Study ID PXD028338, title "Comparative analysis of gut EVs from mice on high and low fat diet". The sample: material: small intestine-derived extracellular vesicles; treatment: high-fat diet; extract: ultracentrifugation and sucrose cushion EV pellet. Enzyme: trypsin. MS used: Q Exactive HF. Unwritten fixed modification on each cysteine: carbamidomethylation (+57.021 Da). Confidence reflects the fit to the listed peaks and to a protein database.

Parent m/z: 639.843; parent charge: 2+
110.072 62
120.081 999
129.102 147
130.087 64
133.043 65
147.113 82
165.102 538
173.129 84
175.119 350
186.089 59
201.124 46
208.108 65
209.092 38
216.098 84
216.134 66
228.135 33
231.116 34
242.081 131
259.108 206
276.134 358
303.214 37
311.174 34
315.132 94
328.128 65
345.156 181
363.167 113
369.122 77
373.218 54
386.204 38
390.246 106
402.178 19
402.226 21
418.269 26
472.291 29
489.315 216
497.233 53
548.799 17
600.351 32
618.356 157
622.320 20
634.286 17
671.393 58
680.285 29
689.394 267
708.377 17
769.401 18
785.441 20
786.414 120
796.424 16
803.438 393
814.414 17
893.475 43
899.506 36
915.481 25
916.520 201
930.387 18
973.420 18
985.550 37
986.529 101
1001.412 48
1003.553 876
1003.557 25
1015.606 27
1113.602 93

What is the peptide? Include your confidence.
FQSLNAEVSKR - near certain

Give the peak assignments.
y1	175.119
y2	303.214
y3	390.246
y4	489.315
y5	618.356
y6	689.394
y7	803.438
y7^2	402.226
y8	916.520
y9	1003.553
b2	276.134
b3	363.167
y3-NH3	373.218
y4-NH3	472.291
y5-H2O	600.351
y7-NH3	786.414
y9-H2O	985.550
y9-NH3	986.529
y10-H2O	1113.602
b2-NH3	259.108
b3-H2O	345.156
int. SL-CO	173.129
int. NA	186.089
int. SL	201.124
int. QS	216.098
int. SK	216.134
int. LN	228.135
int. NAE	315.132
int. SLNA	386.204
immonium F	120.081

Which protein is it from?
Leukocyte elastase inhibitor A (Serpinb1a, Q9D154), residues 70 to 80.

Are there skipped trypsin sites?
Uncut after K10; total 1.

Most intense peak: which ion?
The signal at m/z 120.081 is annotated immonium F: the immonium ion of phenylalanine.